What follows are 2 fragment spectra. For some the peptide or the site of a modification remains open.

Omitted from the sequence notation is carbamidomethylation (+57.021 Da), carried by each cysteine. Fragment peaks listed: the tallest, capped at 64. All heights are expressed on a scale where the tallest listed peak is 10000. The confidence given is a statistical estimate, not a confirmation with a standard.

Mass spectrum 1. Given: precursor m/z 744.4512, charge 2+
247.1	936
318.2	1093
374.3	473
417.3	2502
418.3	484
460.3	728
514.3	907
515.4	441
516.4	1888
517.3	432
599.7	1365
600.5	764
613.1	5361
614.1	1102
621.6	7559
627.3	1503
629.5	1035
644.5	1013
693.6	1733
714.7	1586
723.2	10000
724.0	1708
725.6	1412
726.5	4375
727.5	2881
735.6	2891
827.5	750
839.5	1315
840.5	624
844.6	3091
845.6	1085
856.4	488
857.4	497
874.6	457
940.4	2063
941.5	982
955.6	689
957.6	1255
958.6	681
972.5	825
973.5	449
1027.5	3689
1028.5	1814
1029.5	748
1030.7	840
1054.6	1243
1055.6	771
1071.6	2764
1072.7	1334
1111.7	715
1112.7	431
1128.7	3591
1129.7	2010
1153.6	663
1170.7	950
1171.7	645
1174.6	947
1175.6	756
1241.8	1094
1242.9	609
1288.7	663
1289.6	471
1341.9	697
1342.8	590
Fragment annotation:
318.2 → y2
516.4 → y4
629.5 → y5
844.6 → y7
957.6 → y8
1128.7 → y10
1241.8 → y11
621.6 → y11^2
247.1 → b2
644.5 → b6
972.5 → b9
1170.7 → b11
1341.9 → b12
827.5 → y7-NH3
1111.7 → y10-NH3
514.3 → b5-NH3
627.3 → b6-NH3
955.6 → b9-NH3
1153.6 → b11-NH3
417.3 → b4 or y3
1054.6 → b10-NH3 or y9-NH3
1071.6 → y9 or b10
735.6 → precursor-H2O^2
517.3 → y4 iso1
845.6 → y7 iso1
958.6 → y8 iso1
973.5 → b9 iso1
1112.7 → y10-NH3 iso1
1129.7 → y10 iso1
1171.7 → b11 iso1
1242.9 → y11 iso1
1342.8 → b12 iso1
Best candidate: VFIGNLNTLVVK[Carbamyl]K (confidence 0.90)
Elemental formula: C69H118N18O18
Calculated monoisotopic mass: 1486.8871 Da
Error: +0.5 ppm
Intensity explained: 47%

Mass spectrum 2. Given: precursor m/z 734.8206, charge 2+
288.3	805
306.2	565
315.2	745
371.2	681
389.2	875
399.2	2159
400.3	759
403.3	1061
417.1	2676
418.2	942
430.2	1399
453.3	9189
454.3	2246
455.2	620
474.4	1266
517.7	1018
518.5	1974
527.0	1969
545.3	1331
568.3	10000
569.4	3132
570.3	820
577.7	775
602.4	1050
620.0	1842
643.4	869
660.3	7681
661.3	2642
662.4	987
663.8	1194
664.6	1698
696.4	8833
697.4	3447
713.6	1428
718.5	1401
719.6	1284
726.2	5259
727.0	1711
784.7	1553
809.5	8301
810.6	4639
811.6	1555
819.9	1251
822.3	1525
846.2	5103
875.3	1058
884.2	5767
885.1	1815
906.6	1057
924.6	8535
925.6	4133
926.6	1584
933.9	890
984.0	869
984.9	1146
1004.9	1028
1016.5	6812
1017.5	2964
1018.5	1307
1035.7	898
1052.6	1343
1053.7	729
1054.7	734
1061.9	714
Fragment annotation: none
Best candidate: no confident match

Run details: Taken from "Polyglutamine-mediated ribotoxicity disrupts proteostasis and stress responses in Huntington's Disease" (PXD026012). Species listed for the study: Homo sapiens and Mus musculus. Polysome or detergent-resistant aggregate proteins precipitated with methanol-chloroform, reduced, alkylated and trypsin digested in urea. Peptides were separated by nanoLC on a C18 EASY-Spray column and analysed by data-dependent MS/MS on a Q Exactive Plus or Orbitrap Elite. The peptides result from digestion with trypsin. The fragment scans are low resolution (about ±0.5 m/z).